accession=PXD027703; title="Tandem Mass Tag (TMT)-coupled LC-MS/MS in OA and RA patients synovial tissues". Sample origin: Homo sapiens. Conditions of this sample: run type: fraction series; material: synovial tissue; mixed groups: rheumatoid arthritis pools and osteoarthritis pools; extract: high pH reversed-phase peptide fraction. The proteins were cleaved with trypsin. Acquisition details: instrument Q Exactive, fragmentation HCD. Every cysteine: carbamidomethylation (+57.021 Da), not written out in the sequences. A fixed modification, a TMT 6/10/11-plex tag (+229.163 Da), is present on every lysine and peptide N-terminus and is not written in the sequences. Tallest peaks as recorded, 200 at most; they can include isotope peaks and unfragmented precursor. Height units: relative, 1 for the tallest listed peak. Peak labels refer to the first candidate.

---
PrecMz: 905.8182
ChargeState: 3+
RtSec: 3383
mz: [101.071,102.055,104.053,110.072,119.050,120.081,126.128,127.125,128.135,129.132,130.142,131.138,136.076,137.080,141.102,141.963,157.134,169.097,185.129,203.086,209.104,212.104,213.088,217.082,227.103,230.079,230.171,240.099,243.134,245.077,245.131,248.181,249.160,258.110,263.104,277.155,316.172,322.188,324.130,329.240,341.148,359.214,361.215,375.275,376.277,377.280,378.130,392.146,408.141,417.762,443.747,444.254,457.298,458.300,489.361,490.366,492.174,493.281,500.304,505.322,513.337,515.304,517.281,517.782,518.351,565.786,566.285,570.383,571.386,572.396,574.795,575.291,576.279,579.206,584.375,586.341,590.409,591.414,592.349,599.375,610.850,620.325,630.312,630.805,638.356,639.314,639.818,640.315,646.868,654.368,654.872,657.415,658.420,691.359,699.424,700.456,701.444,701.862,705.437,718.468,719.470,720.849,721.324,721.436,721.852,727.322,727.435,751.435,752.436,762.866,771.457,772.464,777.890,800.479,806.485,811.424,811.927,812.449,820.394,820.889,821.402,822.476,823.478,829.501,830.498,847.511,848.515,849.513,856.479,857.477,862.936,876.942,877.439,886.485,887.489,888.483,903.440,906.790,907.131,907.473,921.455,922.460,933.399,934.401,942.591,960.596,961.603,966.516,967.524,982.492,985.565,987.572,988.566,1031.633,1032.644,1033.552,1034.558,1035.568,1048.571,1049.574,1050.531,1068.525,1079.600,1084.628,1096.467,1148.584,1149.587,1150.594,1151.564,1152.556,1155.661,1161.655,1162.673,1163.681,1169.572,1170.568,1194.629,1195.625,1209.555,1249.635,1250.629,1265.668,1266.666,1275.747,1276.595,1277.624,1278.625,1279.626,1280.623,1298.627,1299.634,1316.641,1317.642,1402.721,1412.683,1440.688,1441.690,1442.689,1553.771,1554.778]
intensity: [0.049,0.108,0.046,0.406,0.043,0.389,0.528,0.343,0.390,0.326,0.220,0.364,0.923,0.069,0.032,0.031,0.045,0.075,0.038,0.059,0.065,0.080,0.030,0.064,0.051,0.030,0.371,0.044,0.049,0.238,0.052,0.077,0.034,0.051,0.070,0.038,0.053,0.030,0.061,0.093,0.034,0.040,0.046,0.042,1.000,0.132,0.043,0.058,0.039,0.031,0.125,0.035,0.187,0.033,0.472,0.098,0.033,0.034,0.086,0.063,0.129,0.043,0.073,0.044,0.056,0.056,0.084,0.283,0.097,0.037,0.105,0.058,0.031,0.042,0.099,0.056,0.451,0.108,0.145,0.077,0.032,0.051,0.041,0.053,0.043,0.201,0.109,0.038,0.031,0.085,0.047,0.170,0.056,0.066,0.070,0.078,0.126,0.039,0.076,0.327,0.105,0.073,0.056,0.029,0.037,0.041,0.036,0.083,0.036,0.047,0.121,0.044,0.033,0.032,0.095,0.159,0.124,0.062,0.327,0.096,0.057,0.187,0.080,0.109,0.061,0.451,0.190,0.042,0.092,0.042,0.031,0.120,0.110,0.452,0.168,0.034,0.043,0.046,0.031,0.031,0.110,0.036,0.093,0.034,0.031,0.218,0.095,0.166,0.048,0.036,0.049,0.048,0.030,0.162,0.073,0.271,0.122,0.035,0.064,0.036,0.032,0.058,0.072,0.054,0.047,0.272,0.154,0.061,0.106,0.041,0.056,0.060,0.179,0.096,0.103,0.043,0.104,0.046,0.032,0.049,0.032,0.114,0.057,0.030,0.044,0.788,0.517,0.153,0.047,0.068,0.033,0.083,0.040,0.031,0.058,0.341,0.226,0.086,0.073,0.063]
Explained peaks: 376.277 y1; 489.361 y2; 590.409 y3; 718.468 y4; 847.511 y5; 960.596 y6; 1031.633 y7; 1162.673 y8; 1275.747 y9; 329.240 b1; 457.298 b2; 570.383 b3; 657.415 b4; 771.457 b5; 886.485 b6; 1033.552 b7; 1148.584 b8; 1277.624 b9; 1440.688 b10; 1553.771 b11; 572.396 y3-18; 700.456 y4-18; 701.444 y4-17; 829.501 y5-18; 942.591 y6-18; 1249.635 a9; 157.134 int(AI-28); 185.129 int(AI); 203.086 int(MA); 217.082 int(DE-28); 230.079 int(ND); 240.099 int(EQ-18); 243.134 int(IE); 245.077 int(DE); 245.131 int(IM); 249.160 int(YI-28); 258.110 int(EQ); 263.104 int(DF); 277.155 int(YI); 316.172 int(IMA); 378.130 int(DFD); 392.146 int(FDE); 408.141 int(DEY); 492.174 int(NDFD); 101.071 immonium Q; 102.055 immonium E; 104.053 immonium M; 120.081 immonium F; 136.076 immonium Y; 230.171 whole tag; 126.128 reporter; 127.125 reporter; 128.135 reporter; 129.132 reporter; 130.142 reporter; 131.138 reporter; 137.080 immonium Y M+1; 377.280 y1 M+1; 458.300 b2 M+1; 490.366 y2 M+1; 571.386 b3 M+1; 591.414 y3 M+1; 658.420 b4 M+1; 719.470 y4 M+1; 772.464 b5 M+1; 830.498 y5-18 M+1; 848.515 y5 M+1; 849.513 y5 M+2; 887.489 b6 M+1; 961.603 y6 M+1; 1032.644 y7 M+1; 1034.558 b7 M+1; 1035.568 b7 M+2; 1149.587 b8 M+1; 1150.594 b8 M+2; 1163.681 y8 M+1; 1250.629 a9 M+1; 1278.625 b9 M+1; 1279.626 b9 M+2; 1280.623 b9 M+3; 1441.690 b10 M+1; 1442.689 b10 M+2; 1554.778 b11 M+1
Best match: VQLSNDFDEYIMAIEQTIK
Match probability: 99%
Chemical formula: C116[13C]8H197N25[15N]2O38S; Mass error: +3.1 ppm; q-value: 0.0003; Species: Homo sapiens; Observed mass: 2714.433 Da; Order taken from the database: none